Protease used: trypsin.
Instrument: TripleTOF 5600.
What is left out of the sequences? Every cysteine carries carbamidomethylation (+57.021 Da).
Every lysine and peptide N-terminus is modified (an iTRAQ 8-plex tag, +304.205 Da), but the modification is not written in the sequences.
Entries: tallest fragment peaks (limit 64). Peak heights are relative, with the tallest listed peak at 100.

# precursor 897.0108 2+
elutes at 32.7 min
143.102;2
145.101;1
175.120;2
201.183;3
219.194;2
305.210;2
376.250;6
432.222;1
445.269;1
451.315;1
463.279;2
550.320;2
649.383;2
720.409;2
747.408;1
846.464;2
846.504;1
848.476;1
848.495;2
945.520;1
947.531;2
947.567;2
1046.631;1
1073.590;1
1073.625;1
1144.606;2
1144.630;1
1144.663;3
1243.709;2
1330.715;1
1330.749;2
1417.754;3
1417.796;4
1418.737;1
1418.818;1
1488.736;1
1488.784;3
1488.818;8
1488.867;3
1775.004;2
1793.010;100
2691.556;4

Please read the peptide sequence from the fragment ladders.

Converting the precursor at m/z 897.0108 (2+) to neutral mass gives 1792.007 Da.

y ladder, starting at 19.018 for water plus a proton, read from the C-terminus:
y1 175.120: +156.102 = R
y3 432.222: +257.102 = a gap (could be A + W, or C(+57.02) + P, or E + Q, in either order)
y? 747.408: +315.186 = an unread stretch
y? 846.464: +99.056 = V
y? 945.520: +99.056 = V
y? 1073.590: +128.070 = Q
y? 1144.630: +71.040 = A
y? 1243.709: +99.079 = V
y? 1330.749: +87.040 = S
From the end of the y ladder to the whole peptide (MH+): 462.27 = a gap (could be A + S, or G + T, after taking off the terminal +304.21, in either order)

In the b series, reading runs from the N-terminus and begins at a proton (1.007):
b1 376.250: +375.243 = A with the terminal +304.21
b2 463.279: +87.029 = S
b3 550.320: +87.041 = S
b4 649.383: +99.063 = V
b5 720.409: +71.026 = A
b6 848.476: +128.067 = Q
b7 947.531: +99.055 = V

Putting the steps together: ASSVAQVV[315.186 Da][257.102 Da]R. This is not a full sequence.

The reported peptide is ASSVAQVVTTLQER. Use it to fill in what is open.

TTL accounts for the 315.186 gap (calc. 315.179).
QE accounts for the 257.102 gap (calc. 257.101).
Calculated mass 1792.000 Da; observed 1792.007 Da.

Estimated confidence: 0.99
Matched peaks:
  1793.010 p+
  376.250 b(1)+
  1417.754 y(13)+
  175.120 y(1)+
  947.531 b(7)+
  305.210 intact tag
  649.383 b(4)+
  463.279 b(2)+
  550.320 b(3)+
  846.464 y(7)+
  1243.709 y(11)+
  720.409 b(5)+
  1330.749 y(12)+
  747.408 y(6)+
  848.476 b(6)+
  1144.630 y(10)+
  1073.590 y(9)+
  945.520 y(8)+
  432.222 y(3)+
  445.269 b(2)-H2O+
  1046.631 b(8)+